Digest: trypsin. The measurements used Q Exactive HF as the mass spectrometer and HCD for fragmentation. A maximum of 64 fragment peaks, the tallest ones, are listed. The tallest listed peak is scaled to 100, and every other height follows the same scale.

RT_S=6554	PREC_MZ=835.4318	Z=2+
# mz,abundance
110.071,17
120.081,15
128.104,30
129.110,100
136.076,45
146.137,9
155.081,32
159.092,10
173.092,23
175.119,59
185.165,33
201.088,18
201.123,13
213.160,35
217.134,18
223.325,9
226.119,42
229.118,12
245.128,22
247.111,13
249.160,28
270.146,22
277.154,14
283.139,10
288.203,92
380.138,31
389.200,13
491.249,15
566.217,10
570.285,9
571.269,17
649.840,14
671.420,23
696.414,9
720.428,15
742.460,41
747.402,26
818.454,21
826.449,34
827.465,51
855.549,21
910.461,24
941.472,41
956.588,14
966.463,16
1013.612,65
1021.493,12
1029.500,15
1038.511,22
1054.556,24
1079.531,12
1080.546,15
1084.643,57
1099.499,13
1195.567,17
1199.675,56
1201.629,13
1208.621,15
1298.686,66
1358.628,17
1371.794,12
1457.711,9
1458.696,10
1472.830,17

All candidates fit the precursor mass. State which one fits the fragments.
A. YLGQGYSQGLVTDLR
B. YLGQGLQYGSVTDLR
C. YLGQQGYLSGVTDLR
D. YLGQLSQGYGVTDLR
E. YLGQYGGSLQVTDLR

B, sequence YLGQGLQYGSVTDLR. b and y ion matches: 4 for A, 7 for B, 5 for C, 4 for D and 4 for E.

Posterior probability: 99%
Marked peaks: Y immonium = 136.076; y1 = 175.119; a2 = 249.160; b2 = 277.154; y2 = 288.203; y7 = 747.402; y8 = 910.461; y9-NH3 = 1021.493; y9 = 1038.511; y11 = 1208.621